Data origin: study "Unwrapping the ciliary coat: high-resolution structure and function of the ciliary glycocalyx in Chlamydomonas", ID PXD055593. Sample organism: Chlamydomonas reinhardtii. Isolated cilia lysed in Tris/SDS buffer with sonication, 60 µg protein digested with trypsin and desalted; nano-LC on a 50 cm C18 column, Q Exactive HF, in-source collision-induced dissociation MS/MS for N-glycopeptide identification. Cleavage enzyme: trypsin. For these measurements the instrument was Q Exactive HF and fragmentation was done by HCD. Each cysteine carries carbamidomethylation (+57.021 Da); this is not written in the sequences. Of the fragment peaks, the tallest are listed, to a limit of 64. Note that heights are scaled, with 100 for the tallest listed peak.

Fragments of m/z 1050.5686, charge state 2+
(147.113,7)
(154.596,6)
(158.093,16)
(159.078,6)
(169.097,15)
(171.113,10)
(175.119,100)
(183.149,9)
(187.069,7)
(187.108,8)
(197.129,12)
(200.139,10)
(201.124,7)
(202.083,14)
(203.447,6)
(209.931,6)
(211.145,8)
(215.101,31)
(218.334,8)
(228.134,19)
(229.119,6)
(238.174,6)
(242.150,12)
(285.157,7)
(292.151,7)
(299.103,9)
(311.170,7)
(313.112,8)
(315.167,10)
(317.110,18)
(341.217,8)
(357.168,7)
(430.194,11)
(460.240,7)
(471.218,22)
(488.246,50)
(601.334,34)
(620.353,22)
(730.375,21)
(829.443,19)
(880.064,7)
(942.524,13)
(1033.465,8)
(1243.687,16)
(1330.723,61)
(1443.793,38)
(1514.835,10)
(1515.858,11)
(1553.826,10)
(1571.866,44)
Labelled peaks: 175.119 y1+ +R; 488.246 y4+ +PTD; 601.334 y5+ +L; 730.375 y6+ +E; 829.443 y7+ +V; 942.524 y8+ +L; 1243.687 y11+ +STL; 1330.723 y12+ +S; 1443.793 y13+ +I; 1514.835 y14+ +A; 1571.866 y15+ +G; 215.101 b2+ +VD; 158.093 y1-NH3+; 471.218 y4-NH3+; 187.108 a2+; 171.113 LG internal; 183.149 LP-CO internal; 200.139 NL-CO internal; 201.124 IS internal; 202.083 SN internal; 211.145 LP internal; 228.134 NL internal; 229.119 VE internal; 242.150 LGA internal; 285.157 NLG internal; 315.167 SNL internal; 317.110 DSN internal; 430.194 DSNL internal
Matches:
#1 VDSNLGAISSTLLVELPTDR, 99%
Calculated monoisotopic mass: 2099.1110 Da; Precursor neutral mass: 2099.123 Da; Order not shown by the fragments: V1-D2, S3-L5, S10-L12, P17-D19